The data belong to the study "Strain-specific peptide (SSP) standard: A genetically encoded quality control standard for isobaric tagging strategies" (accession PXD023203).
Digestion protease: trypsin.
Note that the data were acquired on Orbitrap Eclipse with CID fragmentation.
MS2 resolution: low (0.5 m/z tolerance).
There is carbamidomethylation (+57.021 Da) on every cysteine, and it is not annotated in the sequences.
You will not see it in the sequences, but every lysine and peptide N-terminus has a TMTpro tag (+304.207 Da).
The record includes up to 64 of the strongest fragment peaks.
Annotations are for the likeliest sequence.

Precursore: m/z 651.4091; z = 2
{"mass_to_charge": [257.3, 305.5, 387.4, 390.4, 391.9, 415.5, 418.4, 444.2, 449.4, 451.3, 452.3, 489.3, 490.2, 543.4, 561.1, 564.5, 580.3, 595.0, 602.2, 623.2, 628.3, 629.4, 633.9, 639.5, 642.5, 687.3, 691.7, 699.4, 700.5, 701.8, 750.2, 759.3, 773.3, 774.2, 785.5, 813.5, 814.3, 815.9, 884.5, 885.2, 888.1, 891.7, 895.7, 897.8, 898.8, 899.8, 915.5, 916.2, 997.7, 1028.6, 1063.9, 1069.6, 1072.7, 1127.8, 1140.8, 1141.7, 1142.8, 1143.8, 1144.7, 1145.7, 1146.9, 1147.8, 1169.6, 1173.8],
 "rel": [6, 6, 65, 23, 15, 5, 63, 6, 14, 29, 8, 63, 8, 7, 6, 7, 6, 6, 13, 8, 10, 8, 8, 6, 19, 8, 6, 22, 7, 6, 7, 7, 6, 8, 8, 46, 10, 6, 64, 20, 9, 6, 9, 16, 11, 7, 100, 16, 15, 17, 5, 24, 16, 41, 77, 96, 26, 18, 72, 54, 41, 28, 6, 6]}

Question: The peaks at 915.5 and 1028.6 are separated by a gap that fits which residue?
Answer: That is a gap of 113.1, so it matches leucine or isoleucine (L/I) (residue mass 113.1).

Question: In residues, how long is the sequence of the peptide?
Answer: 9 residues in total.

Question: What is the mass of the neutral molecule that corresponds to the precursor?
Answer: A neutral mass of 1300.804 Da follows from (m/z − 1.00728) × 2.

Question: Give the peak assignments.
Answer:
y3 +LVR: 387.4
y7: 813.5
y8 +A: 884.5
b1 +L: 418.4
b2 +A: 489.3
b6: 915.5
b7 +L: 1028.6
b8 +V: 1127.8
y2-NH3: 257.3
a1: 390.4
b4 or y6-NH3: 699.4
precursor-H2O++: 642.5
b2 13C: 490.2

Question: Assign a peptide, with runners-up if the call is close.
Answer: LAPITDLVR 99%

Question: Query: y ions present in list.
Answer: y3, y7 and y8.

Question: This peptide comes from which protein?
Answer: Complement component C6 (C6, E9Q6D8), residues 487 to 495.

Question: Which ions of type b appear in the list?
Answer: b1, b2, b6, b7 and b8.